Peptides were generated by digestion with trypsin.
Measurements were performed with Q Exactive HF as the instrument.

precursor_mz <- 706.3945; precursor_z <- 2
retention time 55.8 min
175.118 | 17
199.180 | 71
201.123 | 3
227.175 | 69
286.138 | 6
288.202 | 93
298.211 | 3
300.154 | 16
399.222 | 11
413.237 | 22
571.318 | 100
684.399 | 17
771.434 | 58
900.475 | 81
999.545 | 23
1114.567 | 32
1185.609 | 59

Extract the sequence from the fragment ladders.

A precursor at m/z 706.3945 with charge 2+ means a neutral mass of 1410.774 Da.

y fragments, read from the C-terminus, starting with one water and one proton (19.018):
y1 175.118: +156.100 = R
y2 288.202: +113.084 = L/I
y(n) 571.318: +283.116 = a gap that could be P + W
y(n) 684.399: +113.081 = L/I
y(n) 771.434: +87.035 = S
y(n) 900.475: +129.041 = E
y(n) 999.545: +99.070 = V
y(n) 1114.567: +115.022 = D
y(n) 1185.609: +71.042 = A
Gap between the last y ion and the whole peptide (MH+): 226.17 = a mass that would fit L/I + L/I

The b ions, taken from the N-terminus, build up from a proton (1.007):
b2 227.175: +226.168 = a mass that would fit L/I + L/I
b3 298.211: +71.036 = A
b4 413.237: +115.026 = D

These singly charged ions give only part of the sequence: <226.168>ADVESL<283.116>LR. Leu and Ile weigh the same, so both are written L.

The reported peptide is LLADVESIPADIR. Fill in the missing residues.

Gap 226.168 -> LL (226.168)
Gap 283.116 -> PAD (283.117)
Its calculated mass is 1410.772 Da, and the precursor gives 1410.774.

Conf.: 99%
Peak identities:
- y1+, 175.12
- y2+, 288.20
- y5+, 571.32
- y6+, 684.40
- y7+, 771.43
- y8+, 900.48
- y9+, 999.55
- y10+, 1114.57
- y11+, 1185.61
- b2+, 227.18
- b3+, 298.21
- b4+, 413.24
- a2+, 199.18
- internal-SI, 201.12
- internal-ADV, 286.14
- internal-LAD, 300.15
- internal-LADV, 399.22